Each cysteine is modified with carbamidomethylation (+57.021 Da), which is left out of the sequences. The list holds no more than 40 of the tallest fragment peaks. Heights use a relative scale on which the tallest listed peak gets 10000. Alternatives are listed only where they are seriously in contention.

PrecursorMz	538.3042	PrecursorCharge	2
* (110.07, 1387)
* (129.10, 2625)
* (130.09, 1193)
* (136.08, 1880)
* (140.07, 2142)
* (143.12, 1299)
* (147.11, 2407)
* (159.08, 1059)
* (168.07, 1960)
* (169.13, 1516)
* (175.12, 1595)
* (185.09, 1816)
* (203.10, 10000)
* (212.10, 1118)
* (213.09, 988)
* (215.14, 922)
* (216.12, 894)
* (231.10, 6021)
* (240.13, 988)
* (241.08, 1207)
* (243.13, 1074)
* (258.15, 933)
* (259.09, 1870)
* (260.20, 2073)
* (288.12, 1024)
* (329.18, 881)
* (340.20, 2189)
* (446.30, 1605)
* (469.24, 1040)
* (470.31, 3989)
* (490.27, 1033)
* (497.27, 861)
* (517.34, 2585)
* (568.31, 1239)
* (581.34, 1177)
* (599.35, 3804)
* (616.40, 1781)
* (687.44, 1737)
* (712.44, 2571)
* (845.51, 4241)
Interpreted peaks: 147.11 (y1 +K) | 260.20 (y2 +I) | 446.30 (y4 +SV) | 517.34 (y5 +A) | 616.40 (y6 +V) | 687.44 (y7 +A) | 845.51 (y9 +GT) | 231.10 (b2 +TE) | 288.12 (b3 +G) | 129.10 (y1-H2O) | 130.09 (y1-NH3) | 213.09 (b2-H2O) | 203.10 (a2) | 159.08 (internal GT) | 240.13 (internal VAS-H2O) | 258.15 (internal VAS) | 329.18 (internal GTAV)
Likeliest peptide: TEGTAVASVIK (prob. 99%)
PTMs: none; Elemental formula: C46H82N12O17; Monoisotopic mass: 1074.5921 Da; Share of listed intensity explained: 52%; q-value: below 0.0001; Source protein: Mg2+ transporter-C family protein (HMPREF0397_0369, D5RAY4); Residues: 82-92; Precursor neutral mass: 1074.594 Da; Order taken from the database: T1-E2, S8-V9

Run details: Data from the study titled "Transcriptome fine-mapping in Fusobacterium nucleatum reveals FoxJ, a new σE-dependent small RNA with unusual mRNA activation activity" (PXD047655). The sample analysed here came from Fusobacterium nucleatum subsp. nucleatum ATCC 23726. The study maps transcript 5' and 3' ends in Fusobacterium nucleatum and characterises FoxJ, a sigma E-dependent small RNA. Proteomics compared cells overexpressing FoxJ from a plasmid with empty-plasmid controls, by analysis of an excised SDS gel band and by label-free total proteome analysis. Recorded for this sample: strain: ATCC 23726; material: cells; genome: NZ_CP028109.1. Digest: trypsin. Mass spectrometer: Orbitrap Fusion. Fragmentation method: HCD.